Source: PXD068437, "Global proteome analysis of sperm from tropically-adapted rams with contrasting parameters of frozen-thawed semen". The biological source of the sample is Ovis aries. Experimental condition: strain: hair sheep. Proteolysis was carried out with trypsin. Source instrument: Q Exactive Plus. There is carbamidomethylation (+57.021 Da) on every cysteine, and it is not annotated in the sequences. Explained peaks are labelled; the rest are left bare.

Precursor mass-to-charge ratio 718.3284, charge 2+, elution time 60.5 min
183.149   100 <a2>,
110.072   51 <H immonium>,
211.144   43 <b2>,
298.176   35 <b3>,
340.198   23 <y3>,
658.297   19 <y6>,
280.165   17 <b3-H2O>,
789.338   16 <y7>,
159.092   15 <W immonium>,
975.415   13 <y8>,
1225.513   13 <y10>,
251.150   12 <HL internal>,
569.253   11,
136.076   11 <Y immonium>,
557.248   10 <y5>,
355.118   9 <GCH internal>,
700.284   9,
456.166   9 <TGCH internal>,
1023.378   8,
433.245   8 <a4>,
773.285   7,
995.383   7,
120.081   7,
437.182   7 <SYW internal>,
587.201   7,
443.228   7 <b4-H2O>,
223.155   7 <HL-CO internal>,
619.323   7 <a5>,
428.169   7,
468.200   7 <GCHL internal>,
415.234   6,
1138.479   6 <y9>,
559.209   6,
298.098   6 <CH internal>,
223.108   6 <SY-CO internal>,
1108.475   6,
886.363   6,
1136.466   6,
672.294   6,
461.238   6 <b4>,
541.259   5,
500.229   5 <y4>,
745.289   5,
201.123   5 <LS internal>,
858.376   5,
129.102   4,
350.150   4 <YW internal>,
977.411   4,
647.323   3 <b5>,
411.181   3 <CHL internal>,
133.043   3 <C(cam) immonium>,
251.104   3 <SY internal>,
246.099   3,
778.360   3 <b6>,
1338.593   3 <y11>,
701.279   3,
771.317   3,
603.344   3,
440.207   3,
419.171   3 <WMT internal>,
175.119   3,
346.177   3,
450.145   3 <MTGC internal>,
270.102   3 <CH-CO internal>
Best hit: PLSYWMTGCHLA 0.99
PTMs: only the fixed ones
Elemental formula: C65H94N16O17S2
Calculated monoisotopic mass: 1434.6424 Da
Mass error: -0.1 ppm
Intensity explained: 78%
Backbone bonds with an ion: 9 of 11
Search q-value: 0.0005
From protein: Lysozyme like 6 (LYZL6, A0AC11CMI5)
Residues: 175-186
Species: Ovis aries
Precursor neutral mass: 1434.642 Da